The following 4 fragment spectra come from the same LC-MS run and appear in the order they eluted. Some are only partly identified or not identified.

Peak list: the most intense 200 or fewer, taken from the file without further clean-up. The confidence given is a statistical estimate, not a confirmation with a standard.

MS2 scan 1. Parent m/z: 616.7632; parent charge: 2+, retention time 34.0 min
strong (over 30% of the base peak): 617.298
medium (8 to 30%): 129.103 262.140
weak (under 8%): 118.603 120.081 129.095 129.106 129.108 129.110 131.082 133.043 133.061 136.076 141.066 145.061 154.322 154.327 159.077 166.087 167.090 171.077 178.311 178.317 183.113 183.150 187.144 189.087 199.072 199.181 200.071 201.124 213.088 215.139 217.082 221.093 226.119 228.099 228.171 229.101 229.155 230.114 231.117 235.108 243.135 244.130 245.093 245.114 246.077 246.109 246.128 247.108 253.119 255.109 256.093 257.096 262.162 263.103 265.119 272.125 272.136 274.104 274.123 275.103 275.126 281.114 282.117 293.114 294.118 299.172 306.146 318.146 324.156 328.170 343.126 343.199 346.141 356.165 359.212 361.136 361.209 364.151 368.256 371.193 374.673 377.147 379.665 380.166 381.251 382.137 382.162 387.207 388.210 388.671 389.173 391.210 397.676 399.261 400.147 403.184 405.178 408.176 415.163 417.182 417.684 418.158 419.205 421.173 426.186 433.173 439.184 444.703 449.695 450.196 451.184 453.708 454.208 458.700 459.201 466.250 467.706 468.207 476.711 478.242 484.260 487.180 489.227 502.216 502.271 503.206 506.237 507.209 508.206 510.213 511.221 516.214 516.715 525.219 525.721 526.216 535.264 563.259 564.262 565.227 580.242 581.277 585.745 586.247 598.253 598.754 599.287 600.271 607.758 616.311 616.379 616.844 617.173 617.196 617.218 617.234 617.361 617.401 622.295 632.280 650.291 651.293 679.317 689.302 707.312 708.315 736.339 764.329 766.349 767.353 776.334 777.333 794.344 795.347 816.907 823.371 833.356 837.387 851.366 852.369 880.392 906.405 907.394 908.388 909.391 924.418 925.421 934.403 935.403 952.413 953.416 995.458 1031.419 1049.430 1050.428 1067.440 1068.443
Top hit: unknown

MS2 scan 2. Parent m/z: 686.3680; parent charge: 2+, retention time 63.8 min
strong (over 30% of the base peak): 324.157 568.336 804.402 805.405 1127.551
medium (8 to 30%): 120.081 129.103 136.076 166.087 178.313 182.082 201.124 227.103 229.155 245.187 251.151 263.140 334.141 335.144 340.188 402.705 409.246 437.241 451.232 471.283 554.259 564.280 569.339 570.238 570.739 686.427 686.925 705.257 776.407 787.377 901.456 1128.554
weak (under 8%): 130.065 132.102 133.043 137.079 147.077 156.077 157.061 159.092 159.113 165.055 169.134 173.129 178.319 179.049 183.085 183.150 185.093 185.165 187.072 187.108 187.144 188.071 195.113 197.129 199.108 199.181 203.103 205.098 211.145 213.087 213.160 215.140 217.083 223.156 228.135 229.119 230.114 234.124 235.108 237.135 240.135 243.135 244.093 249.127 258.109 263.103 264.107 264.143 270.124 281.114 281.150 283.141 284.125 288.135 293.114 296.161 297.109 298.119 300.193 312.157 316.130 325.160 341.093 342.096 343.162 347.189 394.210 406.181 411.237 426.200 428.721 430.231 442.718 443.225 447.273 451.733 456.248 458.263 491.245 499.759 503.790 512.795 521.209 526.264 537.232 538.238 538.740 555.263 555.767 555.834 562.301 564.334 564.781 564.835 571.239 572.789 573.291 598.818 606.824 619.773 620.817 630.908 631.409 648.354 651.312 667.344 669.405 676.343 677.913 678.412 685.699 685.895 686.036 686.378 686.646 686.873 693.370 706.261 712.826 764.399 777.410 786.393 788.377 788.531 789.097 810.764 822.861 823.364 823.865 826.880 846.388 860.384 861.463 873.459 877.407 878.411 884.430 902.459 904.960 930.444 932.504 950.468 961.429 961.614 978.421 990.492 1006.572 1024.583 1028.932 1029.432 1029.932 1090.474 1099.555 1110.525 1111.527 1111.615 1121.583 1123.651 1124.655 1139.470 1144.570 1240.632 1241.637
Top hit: LHPVDNQPPEIL
Confidence: firm
Modified residues: none | Theoretical neutral mass: 1370.7194 Da | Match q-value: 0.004 | Protein: FRAS1-related extracellular matrix protein 2 (FREM2, Q5SZK8) | Order not shown by the fragments: L1-H2, P3-V4
Marked peaks: 132.102 y1, 223.156 a2, 245.187 y2, 251.151 b2, 312.157 int(PVD), 324.157 int(PPE), 325.160 int(PPE) isotope, 340.188 int(PEI), 402.705 b7^2+, 426.200 int(PVDN), 437.241 int(PPEI), 442.718 b8-NH3^2+, 447.273 b4, 451.232 b8^2+, 451.733 b8^2+ isotope, 471.283 y4, 491.245 b9-NH3^2+, 499.759 b9^2+, 554.259 int(PVDNQ), 555.263 int(PVDNQ) isotope, 562.301 b5, 564.280 b10^2+, 564.781 b10^2+ isotope, 568.336 y5, 569.339 y5 isotope, 620.817 b11^2+, 651.312 int(PVDNQP), 676.343 b6, 776.407 a7, 777.410 a7 isotope, 786.393 b7-H2O, 787.377 b7-NH3, 788.377 b7-NH3 isotope, 804.402 b7, 805.405 b7 isotope, 873.459 a8, 884.430 b8-NH3, 901.456 b8, 902.459 b8 isotope, 1099.555 a10, 1110.525 b10-NH3, 1111.527 b10-NH3 isotope, 1121.583 y10, 1127.551 b10, 1128.554 b10 isotope, 1240.632 b11, 1241.637 b11 isotope

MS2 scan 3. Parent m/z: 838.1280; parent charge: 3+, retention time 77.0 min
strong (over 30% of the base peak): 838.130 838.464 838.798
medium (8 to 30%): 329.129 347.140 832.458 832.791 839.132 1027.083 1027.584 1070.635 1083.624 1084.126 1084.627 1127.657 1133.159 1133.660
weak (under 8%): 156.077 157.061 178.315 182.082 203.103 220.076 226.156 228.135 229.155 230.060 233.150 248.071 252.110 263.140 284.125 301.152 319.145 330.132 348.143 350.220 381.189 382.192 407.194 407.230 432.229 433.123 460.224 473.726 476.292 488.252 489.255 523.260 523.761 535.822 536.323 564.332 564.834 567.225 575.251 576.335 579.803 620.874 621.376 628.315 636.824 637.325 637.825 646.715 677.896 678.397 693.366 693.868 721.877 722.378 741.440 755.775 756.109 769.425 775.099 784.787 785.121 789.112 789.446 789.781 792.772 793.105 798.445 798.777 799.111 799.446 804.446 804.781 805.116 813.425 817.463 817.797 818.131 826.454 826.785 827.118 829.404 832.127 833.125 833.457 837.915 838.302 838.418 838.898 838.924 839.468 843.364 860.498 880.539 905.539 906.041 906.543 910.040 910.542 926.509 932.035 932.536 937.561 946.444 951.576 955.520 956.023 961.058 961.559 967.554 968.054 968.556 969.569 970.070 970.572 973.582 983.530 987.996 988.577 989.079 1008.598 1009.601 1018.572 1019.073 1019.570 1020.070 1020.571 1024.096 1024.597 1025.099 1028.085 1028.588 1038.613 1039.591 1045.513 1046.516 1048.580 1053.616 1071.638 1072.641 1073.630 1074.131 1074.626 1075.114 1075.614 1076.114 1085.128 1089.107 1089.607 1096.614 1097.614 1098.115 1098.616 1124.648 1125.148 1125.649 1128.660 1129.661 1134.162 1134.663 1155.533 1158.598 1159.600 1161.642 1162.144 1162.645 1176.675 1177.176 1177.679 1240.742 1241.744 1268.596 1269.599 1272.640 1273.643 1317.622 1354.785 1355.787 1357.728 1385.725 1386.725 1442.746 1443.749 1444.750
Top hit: not identified

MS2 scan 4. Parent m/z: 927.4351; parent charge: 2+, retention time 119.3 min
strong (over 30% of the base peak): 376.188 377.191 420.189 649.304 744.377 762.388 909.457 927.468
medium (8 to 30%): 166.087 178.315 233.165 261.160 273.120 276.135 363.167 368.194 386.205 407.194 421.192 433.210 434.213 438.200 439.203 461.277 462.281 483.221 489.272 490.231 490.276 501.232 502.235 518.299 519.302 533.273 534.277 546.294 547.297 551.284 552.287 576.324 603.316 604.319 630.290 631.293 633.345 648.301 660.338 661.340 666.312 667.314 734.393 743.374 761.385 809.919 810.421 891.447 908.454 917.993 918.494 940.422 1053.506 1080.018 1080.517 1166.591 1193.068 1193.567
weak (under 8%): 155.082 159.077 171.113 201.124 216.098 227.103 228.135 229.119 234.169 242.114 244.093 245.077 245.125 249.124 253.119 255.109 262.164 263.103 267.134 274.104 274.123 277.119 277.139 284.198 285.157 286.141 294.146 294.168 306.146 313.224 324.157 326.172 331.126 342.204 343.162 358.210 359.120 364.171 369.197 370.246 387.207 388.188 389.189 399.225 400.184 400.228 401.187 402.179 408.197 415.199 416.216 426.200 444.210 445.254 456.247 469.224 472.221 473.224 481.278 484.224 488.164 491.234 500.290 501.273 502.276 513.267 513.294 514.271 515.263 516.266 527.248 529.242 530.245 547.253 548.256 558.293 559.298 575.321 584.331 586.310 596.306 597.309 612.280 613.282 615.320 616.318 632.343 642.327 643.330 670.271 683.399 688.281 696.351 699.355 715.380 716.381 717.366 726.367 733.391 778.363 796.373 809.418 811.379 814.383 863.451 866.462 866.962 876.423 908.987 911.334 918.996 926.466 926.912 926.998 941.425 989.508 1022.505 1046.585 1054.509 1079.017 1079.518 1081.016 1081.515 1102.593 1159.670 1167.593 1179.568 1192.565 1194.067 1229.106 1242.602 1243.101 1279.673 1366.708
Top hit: DENESLLLEDNIRM(ox)F
Confidence: good
Modified residues: oxidation on M14 | Theoretical neutral mass: 1852.8513 Da | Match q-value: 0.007 | Protein: Ceruloplasmin (CP, P00450) | Order not shown by the fragments: D1-E2, N11-I12, R13-M14
Marked peaks: 166.087 y1, 245.077 b2, 249.124 y2-CH4SO, 331.126 a3, 359.120 b3, 469.224 y3, 488.164 b4, 670.271 b6-H2O, 688.281 b6, 696.351 y5, 811.379 y6, 876.423 y7-CH4SO, 940.422 y7, 941.425 y7 isotope, 989.508 y8-CH4SO, 1053.506 y8, 1054.509 y8 isotope, 1102.593 y9-CH4SO, 1166.591 y9, 1167.593 y9 isotope, 1279.673 y10, 1366.708 y11

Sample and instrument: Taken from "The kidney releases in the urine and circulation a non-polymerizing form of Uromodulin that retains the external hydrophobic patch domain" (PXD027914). The sample was taken from Homo sapiens. Experimental condition: method: Orbitrap Fusion Lumos, chymotrypsin digest, EThcD. The enzyme used for digestion was chymotrypsin. The method of fragmentation was HCD.